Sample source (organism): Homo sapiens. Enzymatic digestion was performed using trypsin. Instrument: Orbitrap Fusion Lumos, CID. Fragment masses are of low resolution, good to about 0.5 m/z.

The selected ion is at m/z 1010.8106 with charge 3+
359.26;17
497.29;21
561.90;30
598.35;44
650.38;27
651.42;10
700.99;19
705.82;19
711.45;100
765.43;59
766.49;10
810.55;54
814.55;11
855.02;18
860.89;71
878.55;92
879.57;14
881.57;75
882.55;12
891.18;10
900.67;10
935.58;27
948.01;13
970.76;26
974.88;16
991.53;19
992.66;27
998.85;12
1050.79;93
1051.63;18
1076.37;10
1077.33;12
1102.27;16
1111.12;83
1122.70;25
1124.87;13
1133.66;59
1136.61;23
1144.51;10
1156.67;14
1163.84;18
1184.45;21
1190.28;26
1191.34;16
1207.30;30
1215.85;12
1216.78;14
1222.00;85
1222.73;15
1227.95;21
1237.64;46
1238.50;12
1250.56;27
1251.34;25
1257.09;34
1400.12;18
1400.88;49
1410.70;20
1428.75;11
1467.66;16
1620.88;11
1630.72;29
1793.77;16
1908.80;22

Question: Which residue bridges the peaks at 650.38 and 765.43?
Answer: Gap of 115.05 observed, consistent with residue mass 115.03 for aspartate (D).

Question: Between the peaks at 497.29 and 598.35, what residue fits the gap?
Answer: Gap of 101.06 observed, consistent with residue mass 101.05 for threonine (T).

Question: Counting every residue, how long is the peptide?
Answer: Peptide length = 25 residues.

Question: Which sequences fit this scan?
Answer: {"[TMT6plex]-SFADDIGSNNC[Carbamidomethyl]GYYDLQAVLTHQGR": 0.99}

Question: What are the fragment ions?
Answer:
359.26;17 unknown
497.29;21 y4
561.90;30 y10++
598.35;44 y5
650.38;27 b4
651.42;10 b4 isotope
700.99;19 y12++
705.82;19 b11++
711.45;100 y6
765.43;59 b5
766.49;10 b5 isotope
810.55;54 y7
814.55;11 unknown
855.02;18 unknown
860.89;71 unknown
878.55;92 b6
879.57;14 b6 isotope
881.57;75 y8
882.55;12 y8 isotope
891.18;10 y15++
900.67;10 unknown
935.58;27 b7
948.01;13 y16++
970.76;26 unknown
974.88;16 unknown
991.53;19 y9-H2O
992.66;27 y9-NH3
998.85;12 unknown
1050.79;93 unknown
1051.63;18 unknown
1076.37;10 unknown
1077.33;12 y19++
1102.27;16 b18-H2O++
1111.12;83 b18++
1122.70;25 y10
1124.87;13 unknown
1133.66;59 y20++
1136.61;23 b9
1144.51;10 unknown
1156.67;14 unknown
1163.84;18 unknown
1184.45;21 unknown
1190.28;26 unknown
1191.34;16 unknown
1207.30;30 unknown
1215.85;12 unknown
1216.78;14 unknown
1222.00;85 unknown
1222.73;15 unknown
1227.95;21 unknown
1237.64;46 y11
1238.50;12 y11 isotope
1250.56;27 b10
1251.34;25 unknown
1257.09;34 unknown
1400.12;18 b23++
1400.88;49 y12
1410.70;20 b11
1428.75;11 b24++
1467.66;16 b12
1620.88;11 y14
1630.72;29 b13
1793.77;16 b14
1908.80;22 b15

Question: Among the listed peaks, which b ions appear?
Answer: b4, b5, b6, b7, b9, b10, b11, b12, b13, b14, b15, b18, b23 and b24.